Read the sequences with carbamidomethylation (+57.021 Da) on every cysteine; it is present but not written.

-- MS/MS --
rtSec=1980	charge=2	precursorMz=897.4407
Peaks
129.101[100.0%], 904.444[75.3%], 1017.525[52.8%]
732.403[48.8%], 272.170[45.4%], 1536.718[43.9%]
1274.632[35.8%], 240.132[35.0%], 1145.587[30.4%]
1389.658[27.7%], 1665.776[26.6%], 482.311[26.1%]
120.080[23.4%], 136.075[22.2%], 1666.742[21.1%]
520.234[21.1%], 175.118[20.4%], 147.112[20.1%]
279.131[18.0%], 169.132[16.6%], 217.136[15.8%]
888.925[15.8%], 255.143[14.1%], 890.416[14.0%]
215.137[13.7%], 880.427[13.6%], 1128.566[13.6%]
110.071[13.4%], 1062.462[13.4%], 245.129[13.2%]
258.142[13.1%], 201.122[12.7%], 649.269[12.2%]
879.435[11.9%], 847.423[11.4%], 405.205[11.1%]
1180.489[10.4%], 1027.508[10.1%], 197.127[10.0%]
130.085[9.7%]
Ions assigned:
y1 175.118
y2 272.170
y4 482.311
y6 732.403
y7 847.423
y8 904.444
y9 1017.525
y10 1145.587
y11 1274.632
y12 1389.658
y13 1536.718
y14 1665.776
b2 258.142
b3 405.205
b4 520.234
b5 649.269
b7 890.416
b9 1062.462
y2-17 255.143
y10-17 1128.566
b2-18 240.132
precursor-17^2 888.925
imm(F) 120.080
imm(Y) 136.075
Assignment: KEFDEQLGDSYPIPR (confidence 0.99)
Modifications: none
Matched intensity: 68%
Bonds covered: 12 of 14
Precursor neutral mass: 1792.867 Da
Order taken from the database: S10-Y11, P12-I13

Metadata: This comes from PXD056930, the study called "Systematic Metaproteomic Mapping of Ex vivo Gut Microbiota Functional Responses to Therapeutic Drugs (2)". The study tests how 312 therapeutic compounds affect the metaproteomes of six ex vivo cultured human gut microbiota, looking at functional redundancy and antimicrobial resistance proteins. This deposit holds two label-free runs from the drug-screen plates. Recorded for this sample: organism: human gut metagenome; material: feces (ex vivo cultured gut microbiota). Digestion was done with trypsin. For these measurements the instrument was Orbitrap Exploris 480 and fragmentation was done by HCD.